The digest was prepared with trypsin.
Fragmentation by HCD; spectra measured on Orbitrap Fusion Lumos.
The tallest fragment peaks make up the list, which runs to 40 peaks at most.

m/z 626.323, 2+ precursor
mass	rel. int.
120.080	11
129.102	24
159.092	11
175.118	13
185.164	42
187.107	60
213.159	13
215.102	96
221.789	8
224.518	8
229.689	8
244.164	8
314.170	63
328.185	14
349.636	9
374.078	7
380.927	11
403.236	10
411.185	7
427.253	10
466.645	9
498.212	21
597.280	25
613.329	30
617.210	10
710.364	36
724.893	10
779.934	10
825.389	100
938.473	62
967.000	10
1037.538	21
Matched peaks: 175.118 = y1 | 185.164 = internal VI-CO | 187.107 = a2 | 213.159 = internal VI | 215.102 = b2 | 314.170 = b3 | 328.185 = internal VID | 427.253 = b4 | 498.212 = y3 | 597.280 = y4 | 710.364 = y5 | 825.389 = y6 | 938.473 = y7 | 1037.538 = y8
Candidate sequences:
  DVVIDLVC[Carbamidomethyl]YR | firm, 99%
Chemical formula: C55H90N14O17S; Calculated monoisotopic mass: 1250.6329 Da; Share of listed intensity explained: 74%; Backbone bonds with an ion: 7 of 9; Order taken from the database: D1-V2, C8-Y9